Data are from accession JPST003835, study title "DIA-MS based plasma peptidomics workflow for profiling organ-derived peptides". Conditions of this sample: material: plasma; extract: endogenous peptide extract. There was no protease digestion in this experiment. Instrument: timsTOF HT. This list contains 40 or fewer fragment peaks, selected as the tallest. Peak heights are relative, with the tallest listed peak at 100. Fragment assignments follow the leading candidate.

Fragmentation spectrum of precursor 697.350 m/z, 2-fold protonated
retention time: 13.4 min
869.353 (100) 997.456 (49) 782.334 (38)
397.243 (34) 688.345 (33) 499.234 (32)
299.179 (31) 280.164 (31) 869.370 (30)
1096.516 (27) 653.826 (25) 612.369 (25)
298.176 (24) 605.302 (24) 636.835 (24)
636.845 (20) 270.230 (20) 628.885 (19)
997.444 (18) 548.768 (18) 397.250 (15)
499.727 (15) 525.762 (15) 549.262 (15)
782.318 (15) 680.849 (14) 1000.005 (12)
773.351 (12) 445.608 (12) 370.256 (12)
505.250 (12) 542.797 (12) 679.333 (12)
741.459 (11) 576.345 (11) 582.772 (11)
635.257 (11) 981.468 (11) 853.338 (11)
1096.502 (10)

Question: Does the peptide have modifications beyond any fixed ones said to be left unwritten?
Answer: No.

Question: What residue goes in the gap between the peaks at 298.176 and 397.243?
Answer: A gap of 99.067 fits valine (V), residue mass 99.068.

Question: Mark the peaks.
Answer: 635.26 (y5), 782.32 (y6 +F), 869.35 (y7 +S), 997.46 (y8 +K), 499.23 (y8²⁺), 1096.52 (y9 +V), 548.77 (y9²⁺), 605.30 (y10²⁺ +I), 653.83 (y11²⁺ +P), 298.18 (b3 +SPI), 397.24 (b4 +V), 612.37 (b6 +KS), 636.84 (b11²⁺), 280.16 (b3-H2O), 688.35 (p-H2O²⁺), 505.25 (int SFNR)

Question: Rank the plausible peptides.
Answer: SPIVKSFNRNEC
ID confidence: 99%